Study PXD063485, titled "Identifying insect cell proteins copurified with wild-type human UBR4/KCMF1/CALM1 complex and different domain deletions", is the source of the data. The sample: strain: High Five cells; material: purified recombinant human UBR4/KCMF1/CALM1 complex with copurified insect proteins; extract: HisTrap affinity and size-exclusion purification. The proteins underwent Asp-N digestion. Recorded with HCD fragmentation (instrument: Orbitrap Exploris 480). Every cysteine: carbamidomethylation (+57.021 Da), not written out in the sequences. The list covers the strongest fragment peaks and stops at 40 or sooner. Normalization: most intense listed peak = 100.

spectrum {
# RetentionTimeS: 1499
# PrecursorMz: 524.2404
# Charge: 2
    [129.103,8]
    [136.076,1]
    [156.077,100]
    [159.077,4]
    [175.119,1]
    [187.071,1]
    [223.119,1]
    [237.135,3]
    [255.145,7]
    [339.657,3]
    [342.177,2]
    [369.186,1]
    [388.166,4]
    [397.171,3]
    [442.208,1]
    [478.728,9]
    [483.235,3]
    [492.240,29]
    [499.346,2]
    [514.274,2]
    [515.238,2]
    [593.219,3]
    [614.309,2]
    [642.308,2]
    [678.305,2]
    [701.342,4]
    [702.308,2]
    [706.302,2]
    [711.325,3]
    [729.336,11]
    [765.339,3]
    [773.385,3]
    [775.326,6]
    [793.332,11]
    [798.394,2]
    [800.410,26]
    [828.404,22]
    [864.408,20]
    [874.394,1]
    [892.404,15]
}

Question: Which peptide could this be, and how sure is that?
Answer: M[Oxidation]RECISVH
ID confidence: 0.99

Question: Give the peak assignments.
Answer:
* 156.077 = y1
* 255.145 = y2
* 342.177 = y3
* 593.219 = b4
* 706.302 = b5
* 793.332 = b6
* 397.171 = b6++
* 892.404 = b7
* 237.135 = y2-H2O
* 442.208 = y7-NH3++
* 369.186 = b3-CH4SO
* 642.308 = b5-CH4SO
* 729.336 = b6-CH4SO
* 775.326 = b6-H2O
* 388.166 = b6-H2O++
* 828.404 = b7-CH4SO
* 874.394 = b7-H2O
* 678.305 = a5
* 765.339 = a6
* 864.408 = a7
* 492.240 = precursor-CH4SO++
* 515.238 = precursor-H2O++

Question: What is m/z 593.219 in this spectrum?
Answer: m/z 593.219 corresponds to b4, i.e. the first 4 residues (MREC), charge 1+.

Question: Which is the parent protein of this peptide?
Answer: Tubulin alpha chain (LOC113497986, A0A2H4WW89), residues 1 to 8 (shared; other genes: 1).